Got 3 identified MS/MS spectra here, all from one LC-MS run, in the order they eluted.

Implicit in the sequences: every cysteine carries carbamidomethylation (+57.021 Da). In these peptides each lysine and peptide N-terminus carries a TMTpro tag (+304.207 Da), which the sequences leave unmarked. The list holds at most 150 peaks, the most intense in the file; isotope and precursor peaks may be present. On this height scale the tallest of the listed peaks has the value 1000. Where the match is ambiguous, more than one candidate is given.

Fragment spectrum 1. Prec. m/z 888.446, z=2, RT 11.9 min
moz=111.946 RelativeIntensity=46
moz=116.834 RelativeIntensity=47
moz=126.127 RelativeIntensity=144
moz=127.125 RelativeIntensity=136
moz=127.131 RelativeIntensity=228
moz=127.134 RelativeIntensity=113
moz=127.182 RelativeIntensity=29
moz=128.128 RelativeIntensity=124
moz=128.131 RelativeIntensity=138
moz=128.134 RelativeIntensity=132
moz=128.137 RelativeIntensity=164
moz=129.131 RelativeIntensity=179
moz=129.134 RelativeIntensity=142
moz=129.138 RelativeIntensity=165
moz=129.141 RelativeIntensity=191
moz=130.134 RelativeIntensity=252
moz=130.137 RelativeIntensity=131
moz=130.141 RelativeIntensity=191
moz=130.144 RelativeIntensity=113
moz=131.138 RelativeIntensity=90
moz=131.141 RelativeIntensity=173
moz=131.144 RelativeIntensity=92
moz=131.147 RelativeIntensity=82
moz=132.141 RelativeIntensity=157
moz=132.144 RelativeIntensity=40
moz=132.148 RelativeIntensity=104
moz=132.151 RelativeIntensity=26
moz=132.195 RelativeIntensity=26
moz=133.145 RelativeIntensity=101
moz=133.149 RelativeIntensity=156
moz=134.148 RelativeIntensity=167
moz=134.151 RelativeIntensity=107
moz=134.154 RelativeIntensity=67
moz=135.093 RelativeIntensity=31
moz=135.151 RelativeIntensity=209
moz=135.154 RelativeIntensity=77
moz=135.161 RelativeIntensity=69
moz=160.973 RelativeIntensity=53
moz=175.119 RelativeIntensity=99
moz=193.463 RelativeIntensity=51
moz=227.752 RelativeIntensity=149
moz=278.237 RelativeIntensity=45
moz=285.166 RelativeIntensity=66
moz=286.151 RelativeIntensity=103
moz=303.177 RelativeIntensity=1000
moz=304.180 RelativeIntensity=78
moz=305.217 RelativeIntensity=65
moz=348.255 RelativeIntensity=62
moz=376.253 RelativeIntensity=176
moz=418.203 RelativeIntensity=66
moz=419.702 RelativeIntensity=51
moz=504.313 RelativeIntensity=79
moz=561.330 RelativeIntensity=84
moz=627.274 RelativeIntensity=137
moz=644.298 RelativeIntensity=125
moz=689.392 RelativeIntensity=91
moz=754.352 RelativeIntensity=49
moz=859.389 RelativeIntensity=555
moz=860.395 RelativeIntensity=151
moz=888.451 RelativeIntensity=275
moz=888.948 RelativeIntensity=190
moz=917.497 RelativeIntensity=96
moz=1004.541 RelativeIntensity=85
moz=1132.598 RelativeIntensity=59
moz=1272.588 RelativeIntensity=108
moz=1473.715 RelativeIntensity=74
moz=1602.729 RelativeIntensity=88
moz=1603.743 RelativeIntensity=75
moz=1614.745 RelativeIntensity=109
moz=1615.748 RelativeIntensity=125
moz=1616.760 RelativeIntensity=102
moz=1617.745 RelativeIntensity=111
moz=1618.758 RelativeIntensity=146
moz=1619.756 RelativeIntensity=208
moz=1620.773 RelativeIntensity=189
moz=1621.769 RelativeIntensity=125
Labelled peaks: 126.127 [reporter ion], 127.125 [reporter ion], 127.131 [reporter ion], 127.134 [reporter ion], 128.128 [reporter ion], 128.131 [reporter ion], 128.134 [reporter ion], 128.137 [reporter ion], 129.131 [reporter ion], 129.134 [reporter ion], 129.138 [reporter ion], 129.141 [reporter ion], 130.134 [reporter ion], 130.137 [reporter ion], 130.141 [reporter ion], 130.144 [reporter ion], 131.138 [reporter ion], 131.141 [reporter ion], 131.144 [reporter ion], 131.147 [reporter ion], 132.141 [reporter ion], 132.144 [reporter ion], 132.148 [reporter ion], 132.151 [reporter ion], 133.145 [reporter ion], 133.149 [reporter ion], 134.148 [reporter ion], 134.151 [reporter ion], 134.154 [reporter ion], 135.151 [reporter ion], 135.154 [reporter ion], 135.161 [reporter ion], 175.119 [y1], 285.166 [y2-H2O], 286.151 [y2-NH3], 303.177 [y2], 304.180 [y2 isotope], 305.217 [intact tag], 348.255 [a1], 376.253 [b1], 418.203 [y3], 504.313 [b2], 561.330 [b3], 627.274 [y5-NH3], 644.298 [y5], 689.392 [b4], 754.352 [y6-H2O], 859.389 [y7], 860.395 [y7 isotope], 888.451 [p++], 888.948 [p++ isotope], 917.497 [b6], 1004.541 [b7], 1132.598 [b8], 1272.588 [y11], 1473.715 [b11]
Best candidate: AQGQLDSQPEDQR 99%
Theoretical neutral mass: 1774.8770 Da
Matched intensity: 82%
Backbone bonds with an ion: 10 of 12
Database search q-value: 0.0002

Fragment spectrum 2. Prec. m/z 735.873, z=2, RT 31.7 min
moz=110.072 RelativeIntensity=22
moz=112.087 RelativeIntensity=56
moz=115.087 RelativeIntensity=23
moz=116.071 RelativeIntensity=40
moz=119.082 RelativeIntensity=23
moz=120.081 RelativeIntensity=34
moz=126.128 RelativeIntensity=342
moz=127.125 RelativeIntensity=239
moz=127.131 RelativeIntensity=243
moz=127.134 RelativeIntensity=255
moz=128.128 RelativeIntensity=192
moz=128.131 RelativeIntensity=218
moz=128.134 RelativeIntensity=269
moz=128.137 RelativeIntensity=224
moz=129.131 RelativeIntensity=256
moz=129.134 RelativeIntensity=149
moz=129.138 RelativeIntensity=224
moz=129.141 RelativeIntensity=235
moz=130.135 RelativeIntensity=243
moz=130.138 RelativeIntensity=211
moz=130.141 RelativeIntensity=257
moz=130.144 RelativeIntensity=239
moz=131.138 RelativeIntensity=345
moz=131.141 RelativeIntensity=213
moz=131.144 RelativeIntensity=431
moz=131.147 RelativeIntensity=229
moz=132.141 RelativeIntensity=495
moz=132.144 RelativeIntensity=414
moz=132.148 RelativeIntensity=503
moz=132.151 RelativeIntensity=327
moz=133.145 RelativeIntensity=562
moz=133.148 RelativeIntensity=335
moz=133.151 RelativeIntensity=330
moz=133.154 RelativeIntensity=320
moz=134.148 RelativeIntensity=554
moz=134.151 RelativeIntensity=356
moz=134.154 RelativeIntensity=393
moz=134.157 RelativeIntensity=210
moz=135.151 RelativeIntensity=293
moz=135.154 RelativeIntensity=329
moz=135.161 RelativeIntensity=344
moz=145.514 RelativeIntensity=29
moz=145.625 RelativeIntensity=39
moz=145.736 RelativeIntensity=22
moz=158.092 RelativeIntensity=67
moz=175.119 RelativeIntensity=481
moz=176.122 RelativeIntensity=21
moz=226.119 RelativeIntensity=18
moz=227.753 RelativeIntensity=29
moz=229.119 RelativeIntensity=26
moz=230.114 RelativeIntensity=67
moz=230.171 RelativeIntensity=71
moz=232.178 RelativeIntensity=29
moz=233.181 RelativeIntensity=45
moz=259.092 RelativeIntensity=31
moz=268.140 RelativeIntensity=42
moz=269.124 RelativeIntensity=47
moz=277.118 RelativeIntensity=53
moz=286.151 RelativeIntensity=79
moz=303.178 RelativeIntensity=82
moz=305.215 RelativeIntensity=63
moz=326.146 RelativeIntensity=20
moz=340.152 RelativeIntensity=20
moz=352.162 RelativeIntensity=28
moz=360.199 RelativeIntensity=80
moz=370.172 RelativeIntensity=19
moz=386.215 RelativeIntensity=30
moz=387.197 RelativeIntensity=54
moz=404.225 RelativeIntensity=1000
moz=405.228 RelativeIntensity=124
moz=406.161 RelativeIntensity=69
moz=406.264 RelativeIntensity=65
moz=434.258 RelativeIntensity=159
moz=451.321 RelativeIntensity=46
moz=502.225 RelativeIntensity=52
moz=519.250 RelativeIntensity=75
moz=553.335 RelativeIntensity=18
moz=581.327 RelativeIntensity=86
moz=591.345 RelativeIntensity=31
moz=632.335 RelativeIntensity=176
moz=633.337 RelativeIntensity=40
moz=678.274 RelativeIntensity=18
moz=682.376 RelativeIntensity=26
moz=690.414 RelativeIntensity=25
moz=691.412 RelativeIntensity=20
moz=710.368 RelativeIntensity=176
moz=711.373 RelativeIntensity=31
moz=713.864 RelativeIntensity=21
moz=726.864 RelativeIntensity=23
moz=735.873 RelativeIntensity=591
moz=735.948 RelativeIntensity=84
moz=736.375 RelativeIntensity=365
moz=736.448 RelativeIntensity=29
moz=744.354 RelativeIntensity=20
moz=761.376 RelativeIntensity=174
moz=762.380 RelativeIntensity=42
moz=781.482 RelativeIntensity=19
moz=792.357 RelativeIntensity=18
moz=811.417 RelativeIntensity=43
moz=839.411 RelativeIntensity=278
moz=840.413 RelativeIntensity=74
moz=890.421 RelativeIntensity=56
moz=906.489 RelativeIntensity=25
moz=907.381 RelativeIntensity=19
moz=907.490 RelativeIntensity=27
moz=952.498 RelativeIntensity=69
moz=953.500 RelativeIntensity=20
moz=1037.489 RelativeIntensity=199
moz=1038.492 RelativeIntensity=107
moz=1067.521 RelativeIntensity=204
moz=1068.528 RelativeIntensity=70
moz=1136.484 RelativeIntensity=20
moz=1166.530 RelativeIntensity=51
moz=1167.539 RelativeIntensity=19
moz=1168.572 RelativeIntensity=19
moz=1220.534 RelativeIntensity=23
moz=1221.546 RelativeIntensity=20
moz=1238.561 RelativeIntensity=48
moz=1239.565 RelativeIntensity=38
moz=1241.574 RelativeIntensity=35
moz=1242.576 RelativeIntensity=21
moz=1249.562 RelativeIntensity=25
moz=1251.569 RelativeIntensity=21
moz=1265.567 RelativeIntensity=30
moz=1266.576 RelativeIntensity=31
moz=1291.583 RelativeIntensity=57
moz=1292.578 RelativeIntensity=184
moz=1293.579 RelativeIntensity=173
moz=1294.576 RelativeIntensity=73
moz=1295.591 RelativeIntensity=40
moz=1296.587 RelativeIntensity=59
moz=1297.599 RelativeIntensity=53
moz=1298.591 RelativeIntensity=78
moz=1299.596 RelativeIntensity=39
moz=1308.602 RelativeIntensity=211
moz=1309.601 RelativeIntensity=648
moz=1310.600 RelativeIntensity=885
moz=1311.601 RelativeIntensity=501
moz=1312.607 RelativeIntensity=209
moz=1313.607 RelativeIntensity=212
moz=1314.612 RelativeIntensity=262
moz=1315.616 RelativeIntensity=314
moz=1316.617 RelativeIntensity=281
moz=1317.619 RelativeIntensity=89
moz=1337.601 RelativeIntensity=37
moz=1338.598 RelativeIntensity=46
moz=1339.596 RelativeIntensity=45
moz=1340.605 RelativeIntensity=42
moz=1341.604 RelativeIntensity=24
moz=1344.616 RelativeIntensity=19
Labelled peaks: 112.087 [imm(R-NH3)], 120.081 [imm(F)], 126.128 [reporter ion], 127.125 [reporter ion], 127.131 [reporter ion], 127.134 [reporter ion], 128.128 [reporter ion], 128.131 [reporter ion], 128.134 [reporter ion], 128.137 [reporter ion], 129.131 [reporter ion], 129.134 [reporter ion], 129.138 [reporter ion], 129.141 [reporter ion], 130.135 [reporter ion], 130.138 [reporter ion], 130.141 [reporter ion], 130.144 [reporter ion], 131.138 [reporter ion], 131.141 [reporter ion], 131.144 [reporter ion], 131.147 [reporter ion], 132.141 [reporter ion], 132.144 [reporter ion], 132.148 [reporter ion], 132.151 [reporter ion], 133.145 [reporter ion], 133.148 [reporter ion], 133.151 [reporter ion], 133.154 [reporter ion], 134.148 [reporter ion], 134.151 [reporter ion], 134.154 [reporter ion], 134.157 [reporter ion], 135.151 [reporter ion], 135.154 [reporter ion], 135.161 [reporter ion], 158.092 [y1-NH3], 175.119 [y1], 176.122 [y1 isotope], 229.119 [int. LD], 230.114 [int. TQ], 259.092 [int. EE], 277.118 [int. FE], 286.151 [y2-NH3], 303.178 [y2], 305.215 [intact tag], 386.215 [y3-H2O], 387.197 [y3-NH3], 404.225 [y3], 405.228 [y3 isotope], 406.161 [int. FEE], 406.264 [a1], 434.258 [b1], 502.225 [y4-NH3], 519.250 [y4], 553.335 [a2], 581.327 [b2], 632.335 [y5], 633.337 [y5 isotope], 682.376 [a3], 710.368 [b3], 711.373 [b3 isotope], 726.864 [p-H2O++], 735.873 [p++], 736.375 [p++ isotope], 744.354 [y6-NH3], 761.376 [y6], 762.380 [y6 isotope], 811.417 [a4], 839.411 [b4], 840.413 [b4 isotope], 890.421 [y7], 952.498 [b5], 953.500 [b5 isotope], 1037.489 [y8], 1038.492 [y8 isotope], 1067.521 [b6], 1068.528 [b6 isotope], 1168.572 [b7]
Best candidate: EFEELDTQR 99%
Theoretical neutral mass: 1469.7323 Da
Matched intensity: 73%
Backbone bonds with an ion: 8 of 8
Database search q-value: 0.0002

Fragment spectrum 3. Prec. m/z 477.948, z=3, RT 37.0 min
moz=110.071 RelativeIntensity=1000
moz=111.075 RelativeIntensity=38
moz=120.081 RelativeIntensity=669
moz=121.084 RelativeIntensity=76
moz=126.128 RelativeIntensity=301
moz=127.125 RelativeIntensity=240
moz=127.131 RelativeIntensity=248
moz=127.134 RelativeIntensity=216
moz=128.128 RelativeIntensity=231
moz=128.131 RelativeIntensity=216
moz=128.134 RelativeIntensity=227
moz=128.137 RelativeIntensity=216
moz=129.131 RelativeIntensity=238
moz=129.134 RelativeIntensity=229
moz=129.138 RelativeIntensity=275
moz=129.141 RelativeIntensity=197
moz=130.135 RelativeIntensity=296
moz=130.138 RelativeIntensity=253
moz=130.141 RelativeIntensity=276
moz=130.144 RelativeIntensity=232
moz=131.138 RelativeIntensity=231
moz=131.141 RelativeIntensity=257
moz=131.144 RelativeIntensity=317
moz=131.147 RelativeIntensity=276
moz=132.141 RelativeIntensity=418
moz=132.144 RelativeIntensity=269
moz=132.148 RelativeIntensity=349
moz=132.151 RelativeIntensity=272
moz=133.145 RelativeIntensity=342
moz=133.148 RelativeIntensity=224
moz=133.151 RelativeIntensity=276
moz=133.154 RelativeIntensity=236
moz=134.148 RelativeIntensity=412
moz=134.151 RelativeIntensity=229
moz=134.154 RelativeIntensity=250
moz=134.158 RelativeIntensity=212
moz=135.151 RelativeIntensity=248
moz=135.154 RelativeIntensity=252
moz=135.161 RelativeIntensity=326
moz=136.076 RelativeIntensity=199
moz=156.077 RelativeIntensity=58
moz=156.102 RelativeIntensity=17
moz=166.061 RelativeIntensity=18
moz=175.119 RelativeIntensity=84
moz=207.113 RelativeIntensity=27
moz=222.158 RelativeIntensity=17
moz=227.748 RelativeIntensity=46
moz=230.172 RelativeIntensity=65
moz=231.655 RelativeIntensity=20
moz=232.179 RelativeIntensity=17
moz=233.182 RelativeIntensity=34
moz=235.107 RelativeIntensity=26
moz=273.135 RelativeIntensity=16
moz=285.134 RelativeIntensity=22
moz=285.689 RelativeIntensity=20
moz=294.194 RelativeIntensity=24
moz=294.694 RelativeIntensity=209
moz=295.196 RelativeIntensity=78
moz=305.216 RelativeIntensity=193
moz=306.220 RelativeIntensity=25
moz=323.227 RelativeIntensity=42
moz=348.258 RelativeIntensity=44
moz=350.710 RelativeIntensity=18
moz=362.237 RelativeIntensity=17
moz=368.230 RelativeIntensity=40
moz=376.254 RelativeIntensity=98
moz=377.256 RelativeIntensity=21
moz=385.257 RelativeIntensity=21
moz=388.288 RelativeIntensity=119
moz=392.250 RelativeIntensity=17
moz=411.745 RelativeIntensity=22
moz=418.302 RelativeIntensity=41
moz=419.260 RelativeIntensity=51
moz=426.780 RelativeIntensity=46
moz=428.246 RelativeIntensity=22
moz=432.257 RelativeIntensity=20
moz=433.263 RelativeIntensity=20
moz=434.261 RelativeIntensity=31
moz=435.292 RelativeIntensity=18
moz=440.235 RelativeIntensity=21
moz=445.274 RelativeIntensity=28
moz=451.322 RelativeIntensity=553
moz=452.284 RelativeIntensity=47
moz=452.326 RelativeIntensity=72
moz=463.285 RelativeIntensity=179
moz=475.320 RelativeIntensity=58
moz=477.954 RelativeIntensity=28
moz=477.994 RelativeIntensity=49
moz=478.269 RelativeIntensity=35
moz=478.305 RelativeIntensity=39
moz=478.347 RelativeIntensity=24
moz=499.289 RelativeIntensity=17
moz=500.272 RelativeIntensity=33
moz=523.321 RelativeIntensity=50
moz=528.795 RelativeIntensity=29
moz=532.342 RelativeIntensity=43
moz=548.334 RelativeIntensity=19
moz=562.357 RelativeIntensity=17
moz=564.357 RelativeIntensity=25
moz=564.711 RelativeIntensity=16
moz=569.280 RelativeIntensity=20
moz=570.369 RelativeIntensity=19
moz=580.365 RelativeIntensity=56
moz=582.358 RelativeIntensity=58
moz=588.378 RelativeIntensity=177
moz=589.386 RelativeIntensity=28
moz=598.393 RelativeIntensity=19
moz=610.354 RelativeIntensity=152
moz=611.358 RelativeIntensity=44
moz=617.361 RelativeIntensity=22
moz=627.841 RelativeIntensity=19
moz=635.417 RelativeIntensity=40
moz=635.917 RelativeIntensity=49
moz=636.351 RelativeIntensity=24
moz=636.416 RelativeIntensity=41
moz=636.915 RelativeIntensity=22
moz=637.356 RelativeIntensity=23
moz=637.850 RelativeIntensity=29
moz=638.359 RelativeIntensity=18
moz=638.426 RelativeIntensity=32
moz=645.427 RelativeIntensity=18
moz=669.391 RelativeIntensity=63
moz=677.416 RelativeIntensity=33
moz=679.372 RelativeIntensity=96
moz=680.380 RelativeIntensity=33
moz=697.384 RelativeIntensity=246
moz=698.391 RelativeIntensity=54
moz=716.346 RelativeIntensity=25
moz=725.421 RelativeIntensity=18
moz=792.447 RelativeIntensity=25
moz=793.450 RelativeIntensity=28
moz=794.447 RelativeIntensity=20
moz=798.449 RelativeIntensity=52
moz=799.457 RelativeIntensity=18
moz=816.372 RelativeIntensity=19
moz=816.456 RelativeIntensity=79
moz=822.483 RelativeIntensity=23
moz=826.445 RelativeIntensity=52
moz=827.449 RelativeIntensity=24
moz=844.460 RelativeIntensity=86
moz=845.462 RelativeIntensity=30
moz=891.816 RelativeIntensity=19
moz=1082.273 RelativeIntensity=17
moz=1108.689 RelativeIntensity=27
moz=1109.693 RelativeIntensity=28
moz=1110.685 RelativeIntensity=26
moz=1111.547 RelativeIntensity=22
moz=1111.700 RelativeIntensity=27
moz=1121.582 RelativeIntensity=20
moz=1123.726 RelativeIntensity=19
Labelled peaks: 110.071 [imm(H)], 111.075 [imm(H) isotope], 120.081 [imm(F)], 121.084 [imm(F) isotope], 126.128 [reporter ion], 127.125 [reporter ion], 127.131 [reporter ion], 127.134 [reporter ion], 128.128 [reporter ion], 128.131 [reporter ion], 128.134 [reporter ion], 128.137 [reporter ion], 129.131 [reporter ion], 129.134 [reporter ion], 129.138 [reporter ion], 129.141 [reporter ion], 130.135 [reporter ion], 130.138 [reporter ion], 130.141 [reporter ion], 130.144 [reporter ion], 131.138 [reporter ion], 131.141 [reporter ion], 131.144 [reporter ion], 131.147 [reporter ion], 132.141 [reporter ion], 132.144 [reporter ion], 132.148 [reporter ion], 132.151 [reporter ion], 133.145 [reporter ion], 133.148 [reporter ion], 133.151 [reporter ion], 133.154 [reporter ion], 134.148 [reporter ion], 134.151 [reporter ion], 134.154 [reporter ion], 134.158 [reporter ion], 135.151 [reporter ion], 135.154 [reporter ion], 135.161 [reporter ion], 207.113 [int. SF-CO], 235.107 [int. SF], 285.134 [int. FH], 294.694 [y2++], 295.196 [y2++ isotope], 305.216 [intact tag], 306.220 [intact tag isotope], 348.258 [a1], 368.230 [y3++], 376.254 [b1], 377.256 [b1 isotope], 411.745 [y4++], 435.292 [a2], 445.274 [b2-H2O], 451.322 [y1], 452.326 [y1 isotope], 463.285 [b2], 528.795 [y6++], 570.369 [y2-H2O], 582.358 [a3], 588.378 [y2], 589.386 [y2 isotope], 610.354 [b3], 611.358 [b3 isotope], 669.391 [a4], 679.372 [b4-H2O], 680.380 [b4-H2O isotope], 697.384 [b4], 698.391 [b4 isotope], 816.456 [a5], 822.483 [y4], 826.445 [b5-H2O], 827.449 [b5-H2O isotope], 844.460 [b5], 845.462 [b5 isotope]
Best candidate: ASFSFHK 99%
Theoretical neutral mass: 1430.8167 Da
Matched intensity: 85%
Backbone bonds with an ion: 6 of 6
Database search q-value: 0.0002

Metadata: The sample derives from Homo sapiens. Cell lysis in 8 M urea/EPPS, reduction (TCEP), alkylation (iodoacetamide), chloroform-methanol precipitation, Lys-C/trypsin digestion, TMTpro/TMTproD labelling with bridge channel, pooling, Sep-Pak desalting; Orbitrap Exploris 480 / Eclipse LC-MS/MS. The sample: material: cells. The sample was digested using trypsin. Fragment ions were generated by HCD.